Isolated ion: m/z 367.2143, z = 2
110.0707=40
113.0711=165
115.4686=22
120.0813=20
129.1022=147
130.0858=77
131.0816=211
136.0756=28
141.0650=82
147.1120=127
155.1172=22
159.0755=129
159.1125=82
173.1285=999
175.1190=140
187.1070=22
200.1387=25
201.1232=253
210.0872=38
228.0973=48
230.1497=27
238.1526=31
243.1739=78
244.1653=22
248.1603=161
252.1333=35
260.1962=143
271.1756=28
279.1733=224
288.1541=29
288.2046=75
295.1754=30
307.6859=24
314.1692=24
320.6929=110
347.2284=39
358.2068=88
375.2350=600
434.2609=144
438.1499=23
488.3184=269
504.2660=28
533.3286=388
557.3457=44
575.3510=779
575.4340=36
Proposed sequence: GTSLSIR (confidence 98%)
Elemental formula: C30H56N10O11
Monoisotopic mass: 732.4130 Da
Matched intensity: 65%
Cleavages seen: 5 of 6
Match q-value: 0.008
Protein's organism: Bos taurus
Measured neutral mass: 732.414 Da
Explained peaks: [(175.12, "y1+"), (288.20, "y2+"), (375.24, "y3+"), (488.32, "y4+"), (575.35, "y5+"), (159.08, "b2+"), (271.18, "y2-NH3+"), (557.35, "y5-H2O+"), (279.17, "y5-H2O++"), (141.07, "b2-H2O+"), (228.10, "b3-H2O+"), (131.08, "a2+"), (358.21, "prec-H2O++"), (173.13, "internal-SL-CO"), (201.12, "internal-SL"), (288.15, "internal-SLS")]

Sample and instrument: The analysed material came from Canis lupus familiaris. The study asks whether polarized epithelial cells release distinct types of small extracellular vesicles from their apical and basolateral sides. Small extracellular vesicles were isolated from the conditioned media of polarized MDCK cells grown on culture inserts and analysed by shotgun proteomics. Proteins were subjected to digestion with trypsin. The peptides were measured on Q Exactive.